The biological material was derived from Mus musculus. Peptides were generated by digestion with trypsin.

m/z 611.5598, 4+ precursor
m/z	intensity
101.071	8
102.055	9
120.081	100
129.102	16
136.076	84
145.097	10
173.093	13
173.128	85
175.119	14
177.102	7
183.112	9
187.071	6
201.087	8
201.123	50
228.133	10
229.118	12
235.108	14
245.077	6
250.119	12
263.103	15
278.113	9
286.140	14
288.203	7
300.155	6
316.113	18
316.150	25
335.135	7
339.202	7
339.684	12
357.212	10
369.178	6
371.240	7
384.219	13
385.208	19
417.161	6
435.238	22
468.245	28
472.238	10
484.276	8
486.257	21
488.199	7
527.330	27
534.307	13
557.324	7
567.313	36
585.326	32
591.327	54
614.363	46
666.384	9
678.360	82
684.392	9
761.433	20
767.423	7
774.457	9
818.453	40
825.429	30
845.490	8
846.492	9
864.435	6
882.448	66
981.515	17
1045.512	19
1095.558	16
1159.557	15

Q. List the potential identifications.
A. TVDIGVVTAEDALNYGFSGVM[+15.9949]LR, almost certain

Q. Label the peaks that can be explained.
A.
ion	m/z
y1 +R	175.119
y2 +L	288.203
y3 +M[+15.9949]	435.238
y4 +V	534.307
y5 +G	591.327
y6 +S	678.360
y6^2+	339.684
y7 +F	825.429
y8 +G	882.448
y9 +Y	1045.512
y10 +N	1159.557
b2 +TV	201.123
b3 +D	316.150
b5 +IG	486.257
b6 +V	585.326
b7 +V	684.392
y3-CH4SO	371.240
y5-CH4SO	527.330
y6-CH4SO	614.363
y7-CH4SO	761.433
y8-CH4SO	818.453
y8-H2O	864.435
y9-CH4SO	981.515
y10-CH4SO	1095.558
b2-H2O	183.112
b5-H2O	468.245
b6-H2O	567.313
b7-H2O	666.384
b8-H2O	767.423
a2	173.128
internal TA-CO	145.097
internal TA	173.093
internal DA	187.071
internal AE	201.087
internal LN	228.133
internal DI	229.118
internal FS	235.108
internal ED	245.077
internal NY-CO	250.119
internal NY	278.113
internal DIG	286.140
internal DAL	300.155
internal AED	316.113
internal NYG	335.135
internal GVVT	357.212
internal VDIG	385.208
internal TAED	417.161
immonium E	102.055
immonium F	120.081
immonium Y	136.076